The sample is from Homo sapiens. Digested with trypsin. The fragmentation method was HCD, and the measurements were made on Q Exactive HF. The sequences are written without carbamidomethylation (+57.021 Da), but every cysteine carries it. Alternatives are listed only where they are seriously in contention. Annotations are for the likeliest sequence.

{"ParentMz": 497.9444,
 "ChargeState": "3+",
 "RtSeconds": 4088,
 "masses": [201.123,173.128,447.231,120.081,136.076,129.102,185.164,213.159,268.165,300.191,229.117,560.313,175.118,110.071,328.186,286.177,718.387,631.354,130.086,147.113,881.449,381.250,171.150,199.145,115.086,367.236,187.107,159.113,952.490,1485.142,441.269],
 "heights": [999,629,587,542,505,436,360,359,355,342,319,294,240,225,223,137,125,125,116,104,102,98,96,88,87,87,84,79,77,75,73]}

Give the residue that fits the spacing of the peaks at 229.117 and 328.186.
The residue matching the gap of 99.069 is valine (V), residue mass 99.068.

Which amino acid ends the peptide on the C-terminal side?
R, arginine.

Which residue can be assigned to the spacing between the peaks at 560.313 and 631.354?
Observed difference: 71.041. Matching residue: alanine (A). Residue mass: 71.037.

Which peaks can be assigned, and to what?
  175.118 y1
  447.231 y4
  560.313 y5
  631.354 y6
  718.387 y7
  881.449 y8
  952.490 y9
  229.117 b2
  328.186 b3
  441.269 b4
  201.123 a2
  300.191 a3
  185.164 internal IV-CO
  213.159 internal IV
  136.076 imm Y

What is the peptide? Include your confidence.
DIVLVAYSALGSQR (confidence 99%)

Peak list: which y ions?
y1, y4, y5, y6, y7, y8 and y9.